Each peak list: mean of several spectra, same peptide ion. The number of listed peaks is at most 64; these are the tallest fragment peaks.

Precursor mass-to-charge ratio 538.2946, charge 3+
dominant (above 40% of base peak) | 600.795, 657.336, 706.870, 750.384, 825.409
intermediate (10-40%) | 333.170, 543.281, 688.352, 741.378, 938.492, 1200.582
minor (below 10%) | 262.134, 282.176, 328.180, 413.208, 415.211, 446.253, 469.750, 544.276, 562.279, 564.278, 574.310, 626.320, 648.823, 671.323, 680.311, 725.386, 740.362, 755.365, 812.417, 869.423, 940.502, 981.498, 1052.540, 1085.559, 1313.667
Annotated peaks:
| m/z | ion |
|---|---|
| 262.134 | y2 +DK |
| 333.170 | y3 +A |
| 446.253 | y4 +L |
| 574.310 | y5 +Q |
| 688.352 | y6 +N |
| 825.409 | y7 +H |
| 413.208 | y7++ |
| 938.492 | y8 +L |
| 469.750 | y8++ |
| 1085.559 | y9 +F |
| 543.281 | y9++ |
| 1200.582 | y10 +D |
| 600.795 | y10++ |
| 1313.667 | y11 +L |
| 657.336 | y11++ |
| 706.870 | y12++ +V |
| 750.384 | y13++ +S |
| 671.323 | y6-NH3 |
| 648.823 | y11-NH3++ |
| 741.378 | y13-H2O++ |
| 282.176 | b3-H2O |
| 328.180 | int. VLD |
| 415.211 | int. SVLD |
Candidates:
1) LSVLDFLHNQLADK 0.99
PTMs: none | Molecular formula: C73H117N19O22 | Calculated mass: 1611.8621 Da | Share of listed intensity explained: 88% | Residues whose order the peaks leave open: D13-K14

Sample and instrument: Origin (species): Zea mays. Note that fragmentation was by CID.